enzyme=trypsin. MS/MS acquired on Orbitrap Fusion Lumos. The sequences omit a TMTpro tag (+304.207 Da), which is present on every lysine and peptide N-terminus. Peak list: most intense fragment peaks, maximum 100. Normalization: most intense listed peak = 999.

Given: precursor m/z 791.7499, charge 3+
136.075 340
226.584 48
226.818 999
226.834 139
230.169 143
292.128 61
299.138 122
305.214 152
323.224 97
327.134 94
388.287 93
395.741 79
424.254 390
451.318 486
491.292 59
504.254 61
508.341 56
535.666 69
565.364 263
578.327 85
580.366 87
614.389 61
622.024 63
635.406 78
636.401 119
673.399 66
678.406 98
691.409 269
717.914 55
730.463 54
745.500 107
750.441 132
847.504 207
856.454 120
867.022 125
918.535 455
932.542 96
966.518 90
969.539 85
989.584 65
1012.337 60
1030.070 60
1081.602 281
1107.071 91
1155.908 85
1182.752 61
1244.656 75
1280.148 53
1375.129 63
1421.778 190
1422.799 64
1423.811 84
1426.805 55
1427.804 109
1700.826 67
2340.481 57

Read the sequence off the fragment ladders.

The precursor appears at m/z 791.7499 with charge 3+; its neutral mass is 2372.228 Da.

Reading the y ions from the C-terminus, with water plus a proton (19.018) as the start:
y1 451.318: +432.300 = K(+304.21)
y2 565.364: +114.046 = N
y3 636.401: +71.037 = A
y4 750.441: +114.040 = N
y6 966.518: +216.077 = a gap (could be C + L/I, or D + T, or E + S, in either order)
MH+ - last y ion: 1406.72 = unidentified residues

The b ladder begins at 1.007 (a proton) and is read from the N-terminus:
b1 491.292: +490.285 = W with the terminal +304.21
b2 578.327: +87.035 = S
b3 691.409: +113.082 = L/I
b ion 847.504: +156.095 = a gap (could be R, or G + V, in either order)
b ion 918.535: +71.031 = A
b ion 1081.602: +163.067 = Y
b ion 1244.656: +163.054 = Y

The complement of y 966.518 lies 163.07 from b 1244.656: Y

Putting the steps together: WSL[156.095 Da]AYYY[216.077 Da]NANK. This is not a full sequence. L is written for L/I.

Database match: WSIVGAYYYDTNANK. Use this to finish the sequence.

156.095 = VG (calculated 156.090)
216.077 = DT (calculated 216.075)
Total: 2372.230 Da calculated, 2372.228 Da from the precursor.

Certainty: almost certain
What each peak is: 451.318 (y1); 565.364 (y2); 636.401 (y3); 750.441 (y4); 966.518 (y6); 491.292 (b1); 578.327 (b2); 691.409 (b3); 847.504 (b5); 918.535 (b6); 1081.602 (b7); 1244.656 (b8); 673.399 (b3-H2O); 292.128 (int GAY); 136.075 (imm Y); 305.214 (whole tag)